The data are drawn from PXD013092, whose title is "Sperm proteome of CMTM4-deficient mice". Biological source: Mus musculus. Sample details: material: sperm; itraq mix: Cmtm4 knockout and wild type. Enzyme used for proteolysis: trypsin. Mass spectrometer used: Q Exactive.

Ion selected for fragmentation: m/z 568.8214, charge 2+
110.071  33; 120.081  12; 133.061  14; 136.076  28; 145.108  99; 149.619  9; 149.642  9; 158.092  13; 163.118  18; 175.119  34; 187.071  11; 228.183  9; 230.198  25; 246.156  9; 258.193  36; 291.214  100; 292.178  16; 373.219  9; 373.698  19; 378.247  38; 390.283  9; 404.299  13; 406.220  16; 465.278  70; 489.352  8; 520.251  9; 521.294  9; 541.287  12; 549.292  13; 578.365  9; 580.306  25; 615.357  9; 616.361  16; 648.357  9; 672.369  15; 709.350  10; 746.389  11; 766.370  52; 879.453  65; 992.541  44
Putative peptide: (itraq4)-ILGEDSSK(itraq4)
Est. probability: 0.99
Theoretical neutral mass: 1135.6328 Da
Error: -4.0 ppm
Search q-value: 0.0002
Neutral mass: 1135.628 Da
Residues whose order the peaks leave open: none
Assigned peaks:
291.21 → y1+
145.11 → cleaved tag
465.28 → y3+
879.45 → y7+
766.37 → y6+
378.25 → y2+
258.19 → b1+
230.20 → a1+
580.31 → y4+
672.37 → b5+
187.07 → int(GE)
709.35 → y5+